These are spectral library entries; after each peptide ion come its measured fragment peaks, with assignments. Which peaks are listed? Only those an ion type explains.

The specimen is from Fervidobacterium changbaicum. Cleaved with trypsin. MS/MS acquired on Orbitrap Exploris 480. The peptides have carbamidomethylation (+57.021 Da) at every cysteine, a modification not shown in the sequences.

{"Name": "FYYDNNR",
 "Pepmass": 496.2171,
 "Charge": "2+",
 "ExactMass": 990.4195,
 "peaks": [[120.081,100,"imm(F)"],[136.076,97,"imm(Y)"],[175.118,15,"y1"],[283.144,42,"a2"],[386.177,5,"y3-17"],[403.204,23,"y3"],[518.228,17,"y4"],[664.269,5,"y5-17"],[681.294,76,"y5"],[844.356,27,"y6"]]}
Chance of being right: 99%

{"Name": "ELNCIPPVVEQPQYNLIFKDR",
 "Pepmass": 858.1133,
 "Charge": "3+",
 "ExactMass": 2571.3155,
 "peaks": [[120.080,6,"imm(F)"],[133.042,4,"imm(C(cam))"],[175.119,10,"y1"],[197.128,7,"int. PV"],[215.139,11,"a2"],[243.135,7,"b2"],[275.080,10,"int. NC"],[294.182,8,"int. PPV"],[339.163,10,"b3-18"],[393.247,8,"int. PPVV"],[499.196,7,"b4-18"],[517.206,9,"b4"],[565.311,4,"y4"],[678.394,4,"y5"],[923.488,13,"y15(2+)"],[963.508,7,"y16-17(2+)"],[972.020,100,"y16(2+)"],[1068.585,4,"y8"],[1293.687,29,"y10"],[1550.807,8,"y12"],[1649.858,5,"y13"]]}
Chance of being right: 99%